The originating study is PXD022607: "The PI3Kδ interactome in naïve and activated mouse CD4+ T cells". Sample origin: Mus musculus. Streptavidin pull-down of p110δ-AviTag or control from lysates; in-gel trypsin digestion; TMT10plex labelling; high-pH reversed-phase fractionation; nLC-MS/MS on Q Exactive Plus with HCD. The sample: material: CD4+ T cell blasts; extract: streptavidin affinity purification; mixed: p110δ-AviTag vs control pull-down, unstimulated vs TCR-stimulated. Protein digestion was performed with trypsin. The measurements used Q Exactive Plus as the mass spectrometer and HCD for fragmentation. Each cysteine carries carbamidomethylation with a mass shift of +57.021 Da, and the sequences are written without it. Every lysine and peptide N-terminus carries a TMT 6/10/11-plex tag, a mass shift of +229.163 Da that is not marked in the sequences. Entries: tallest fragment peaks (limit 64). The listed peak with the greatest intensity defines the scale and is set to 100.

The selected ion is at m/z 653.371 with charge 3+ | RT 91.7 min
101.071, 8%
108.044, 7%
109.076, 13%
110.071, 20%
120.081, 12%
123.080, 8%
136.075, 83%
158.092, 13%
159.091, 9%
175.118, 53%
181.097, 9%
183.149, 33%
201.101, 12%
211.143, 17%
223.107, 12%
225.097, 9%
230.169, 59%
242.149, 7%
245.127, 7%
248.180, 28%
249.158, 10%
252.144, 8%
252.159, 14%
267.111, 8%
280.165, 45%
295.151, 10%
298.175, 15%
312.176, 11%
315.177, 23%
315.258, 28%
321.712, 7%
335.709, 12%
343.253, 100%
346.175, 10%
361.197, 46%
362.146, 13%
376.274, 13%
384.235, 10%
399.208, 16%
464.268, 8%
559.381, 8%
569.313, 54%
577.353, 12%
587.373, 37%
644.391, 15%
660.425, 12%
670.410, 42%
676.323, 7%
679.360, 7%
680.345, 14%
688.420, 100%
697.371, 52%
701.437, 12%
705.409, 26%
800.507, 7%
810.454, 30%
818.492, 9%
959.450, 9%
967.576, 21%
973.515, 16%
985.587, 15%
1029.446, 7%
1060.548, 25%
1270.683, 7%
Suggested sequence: LPFTPLSYIQGLSHR (confident)
Chemical formula: C89[13C]4H145N22[15N]O23
Explained intensity: 73%
Bonds covered: 11 of 14
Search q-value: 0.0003
Source protein: Calcium load-activated calcium channel (Tmco1, Q921L3)
Organism: Mus musculus
Neutral mass: 1957.091 Da
Interpreted peaks: 175.118 (y1), 312.176 (y2), 399.208 (y3), 569.313 (y5), 697.371 (y6), 810.454 (y7), 973.515 (y8), 1060.548 (y9), 1270.683 (y11), 343.253 (b1), 587.373 (b3), 688.420 (b4), 985.587 (b7), 158.092 (y1-17), 295.151 (y2-17), 679.360 (y6-18), 680.345 (y6-17), 670.410 (b4-18), 967.576 (b7-18), 315.258 (a1), 559.381 (a3), 660.425 (a4), 183.149 (internal-PL-28), 211.143 (internal-PL), 225.097 (internal-SH), 242.149 (internal-IQ), 245.127 (internal-PF), 280.165 (internal-PLS-18), 298.175 (internal-PLS), 346.175 (internal-PFT), 101.071 (Q immonium), 110.071 (H immonium), 120.081 (F immonium), 136.075 (Y immonium), 230.169 (cleaved tag)